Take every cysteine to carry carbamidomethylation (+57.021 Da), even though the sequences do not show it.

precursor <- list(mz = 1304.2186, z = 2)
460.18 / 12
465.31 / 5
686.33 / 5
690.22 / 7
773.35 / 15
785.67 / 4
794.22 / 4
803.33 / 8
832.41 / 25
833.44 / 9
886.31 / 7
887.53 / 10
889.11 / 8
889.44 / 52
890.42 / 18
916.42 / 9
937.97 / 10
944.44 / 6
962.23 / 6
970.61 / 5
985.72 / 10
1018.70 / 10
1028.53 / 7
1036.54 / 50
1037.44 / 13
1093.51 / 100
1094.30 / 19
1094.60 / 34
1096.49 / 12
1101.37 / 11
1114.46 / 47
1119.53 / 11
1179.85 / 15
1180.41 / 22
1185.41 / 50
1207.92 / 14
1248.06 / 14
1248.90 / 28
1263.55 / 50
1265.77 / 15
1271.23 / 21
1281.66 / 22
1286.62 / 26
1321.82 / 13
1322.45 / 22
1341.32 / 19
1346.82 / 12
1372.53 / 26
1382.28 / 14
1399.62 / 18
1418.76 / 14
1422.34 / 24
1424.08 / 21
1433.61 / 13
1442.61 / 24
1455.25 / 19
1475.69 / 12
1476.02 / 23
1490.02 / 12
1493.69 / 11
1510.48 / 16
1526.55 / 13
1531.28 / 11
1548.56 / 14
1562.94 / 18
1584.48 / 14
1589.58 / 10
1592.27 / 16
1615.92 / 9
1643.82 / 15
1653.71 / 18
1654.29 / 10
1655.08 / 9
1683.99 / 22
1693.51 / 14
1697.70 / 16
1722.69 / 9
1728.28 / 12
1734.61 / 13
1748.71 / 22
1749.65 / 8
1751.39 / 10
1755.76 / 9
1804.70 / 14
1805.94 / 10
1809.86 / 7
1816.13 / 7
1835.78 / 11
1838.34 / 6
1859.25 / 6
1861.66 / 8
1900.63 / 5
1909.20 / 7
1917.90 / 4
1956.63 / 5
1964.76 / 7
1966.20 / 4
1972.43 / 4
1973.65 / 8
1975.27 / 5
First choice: AAIYLTAVLEYLTAEVLELAGNAAK, firm, 99%
Modified residues: none
Theoretical neutral mass: 2606.4207 Da
Mass error: +0.7 ppm
Backbone bonds with an ion: 10 of 24
Protein match: Histone H2A.Z (HTZ1, Q12692)
Organism: Saccharomyces cerevisiae
Peak assignments: 460.18 [y5+], 773.35 [y8+], 886.31 [y9+], 1114.46 [y11+], 1185.41 [y12+], 1286.62 [y13+], 1399.62 [y14+], 1562.94 [y15+], 1804.70 [y17+], 803.33 [b8+], 916.42 [b9+], 1493.69 [b14+], 1096.49 [y11-H2O+], 686.33 [b7-H2O+], 1028.53 [b10-NH3+], 1475.69 [b14-H2O+], 1180.41 [a11+]

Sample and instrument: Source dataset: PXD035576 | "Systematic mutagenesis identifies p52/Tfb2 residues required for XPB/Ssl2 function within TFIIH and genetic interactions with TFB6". Sampled organism(s): Saccharomyces cerevisiae. The sample: material: Rad3-protein A immunoprecipitate (TFIIH) from whole-cell extract; medium: CSM minus leucine; extract: IgG pull-down, TEV elution, trypsin digest. Digest: trypsin. Recorded on Orbitrap Eclipse. Fragment masses are of low resolution, good to about 0.5 m/z.